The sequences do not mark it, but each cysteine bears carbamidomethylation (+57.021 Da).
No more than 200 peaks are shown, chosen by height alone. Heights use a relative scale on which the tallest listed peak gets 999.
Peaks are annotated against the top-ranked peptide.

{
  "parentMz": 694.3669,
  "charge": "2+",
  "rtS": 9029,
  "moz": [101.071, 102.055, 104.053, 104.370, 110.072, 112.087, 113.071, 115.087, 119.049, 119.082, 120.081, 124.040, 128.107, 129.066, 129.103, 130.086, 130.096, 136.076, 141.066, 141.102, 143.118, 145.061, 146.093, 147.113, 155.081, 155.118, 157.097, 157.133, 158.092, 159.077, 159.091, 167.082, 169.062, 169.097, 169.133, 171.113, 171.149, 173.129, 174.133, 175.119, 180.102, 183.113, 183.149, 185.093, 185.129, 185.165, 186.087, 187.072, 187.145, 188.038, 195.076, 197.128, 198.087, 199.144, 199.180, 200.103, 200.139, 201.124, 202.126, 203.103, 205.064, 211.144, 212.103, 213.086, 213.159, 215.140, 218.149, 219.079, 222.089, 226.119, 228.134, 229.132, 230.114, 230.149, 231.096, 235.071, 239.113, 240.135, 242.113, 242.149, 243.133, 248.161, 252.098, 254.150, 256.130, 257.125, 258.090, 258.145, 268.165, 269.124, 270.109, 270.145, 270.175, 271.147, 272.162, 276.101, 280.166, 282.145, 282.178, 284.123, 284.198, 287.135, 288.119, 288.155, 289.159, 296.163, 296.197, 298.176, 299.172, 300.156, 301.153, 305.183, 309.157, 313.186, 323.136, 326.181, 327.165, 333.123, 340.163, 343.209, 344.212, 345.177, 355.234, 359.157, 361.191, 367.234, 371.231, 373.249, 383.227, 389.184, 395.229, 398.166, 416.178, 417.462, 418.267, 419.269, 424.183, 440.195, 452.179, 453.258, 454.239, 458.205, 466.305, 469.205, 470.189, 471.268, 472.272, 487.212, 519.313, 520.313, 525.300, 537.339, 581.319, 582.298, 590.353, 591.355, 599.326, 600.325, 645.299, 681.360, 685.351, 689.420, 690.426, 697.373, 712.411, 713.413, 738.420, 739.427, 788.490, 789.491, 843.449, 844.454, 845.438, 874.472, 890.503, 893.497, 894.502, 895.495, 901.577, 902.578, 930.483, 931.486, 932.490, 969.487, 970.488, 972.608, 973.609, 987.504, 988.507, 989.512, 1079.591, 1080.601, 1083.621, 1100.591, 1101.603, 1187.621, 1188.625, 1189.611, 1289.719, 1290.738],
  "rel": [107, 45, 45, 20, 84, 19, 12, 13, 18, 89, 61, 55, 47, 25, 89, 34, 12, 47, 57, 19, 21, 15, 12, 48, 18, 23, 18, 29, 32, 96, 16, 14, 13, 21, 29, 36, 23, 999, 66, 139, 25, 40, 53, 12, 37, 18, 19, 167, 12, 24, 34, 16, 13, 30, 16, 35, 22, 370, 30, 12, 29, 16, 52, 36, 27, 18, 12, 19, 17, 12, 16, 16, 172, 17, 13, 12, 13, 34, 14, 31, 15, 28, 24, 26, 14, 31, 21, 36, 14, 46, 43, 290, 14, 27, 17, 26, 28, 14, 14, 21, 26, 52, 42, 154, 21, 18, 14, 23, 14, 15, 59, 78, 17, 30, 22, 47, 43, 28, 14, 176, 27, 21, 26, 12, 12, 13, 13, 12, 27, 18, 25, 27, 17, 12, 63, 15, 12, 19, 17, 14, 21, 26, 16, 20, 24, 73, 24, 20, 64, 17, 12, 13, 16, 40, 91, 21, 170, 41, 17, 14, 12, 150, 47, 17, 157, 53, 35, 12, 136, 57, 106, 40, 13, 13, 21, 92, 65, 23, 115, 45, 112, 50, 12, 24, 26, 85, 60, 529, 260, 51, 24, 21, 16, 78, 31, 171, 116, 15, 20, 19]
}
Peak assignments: 101.07 is immonium Q; 104.05 is immonium M; 112.09 is immonium R-NH3; 141.10 is int PA-CO; 143.12 is int IG-CO; 145.06 is int GS; 158.09 is y1-NH3; 169.10 is int PA; 171.11 is int IG; 173.13 is a2; 174.13 is a2 isotope; 175.12 is y1; 183.11 is b2-H2O; 201.12 is b2; 202.13 is b2 isotope; 219.08 is int SM; 226.12 is int QP; 229.13 is y2-NH3; 240.14 is int SIG-H2O; 242.15 is int IQ; 257.13 is int QQ; 258.09 is int GSM-H2O; 258.15 is int SIG; 270.15 is b3-H2O; 271.15 is b3-H2O isotope; 276.10 is int GSM; 288.16 is b3; 289.16 is b3 isotope; 326.18 is y3-NH3; 343.21 is y3; 344.21 is y3 isotope; 345.18 is int SIGS; 371.23 is int ISIG; 383.23 is b4-H2O; 389.18 is int IGSM; 453.26 is y4-H2O; 454.24 is y4-NH3; 471.27 is y4; 472.27 is y4 isotope; 582.30 is y5-NH3; 599.33 is y5; 600.33 is y5 isotope; 712.41 is y6; 713.41 is y6 isotope; 843.45 is y7; 844.45 is y7 isotope; 930.48 is y8; 931.49 is y8 isotope; 932.49 is y8 2nd isotope; 969.49 is y9-H2O; 970.49 is y9-H2O isotope; 987.50 is y9; 988.51 is y9 isotope; 989.51 is y9 2nd isotope; 1100.59 is y10; 1101.60 is y10 isotope; 1187.62 is y11; 1188.63 is y11 isotope
Match: SISIGSMIQQPAR (90%)
Modifications: none; Calculated monoisotopic mass: 1386.7289 Da; Matched intensity: 53%; Bonds covered: 10 of 12; Neutral mass: 1386.719 Da; Stretches of unproven order: S1-I2, P11-A12
Probably mixed in: GETQALVVATLGTK, 2+, precursor 694.39. Ions: 147.11 is y1; 187.07 is b2; 248.16 is y2; 288.12 is b3; 305.18 is y3; 416.18 is b4; 418.27 is y4; 487.21 is b5; 519.31 is y5; 590.35 is y6; 689.42 is y7; 788.49 is y8; 901.58 is y9; 972.61 is y10

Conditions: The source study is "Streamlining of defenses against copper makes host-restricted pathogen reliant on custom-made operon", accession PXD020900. The origin of the sample is Bordetella bronchiseptica. The sample: material: cells; medium: Stainer-Scholte medium. Proteins were cut into peptides with trypsin. Data acquired on Q Exactive.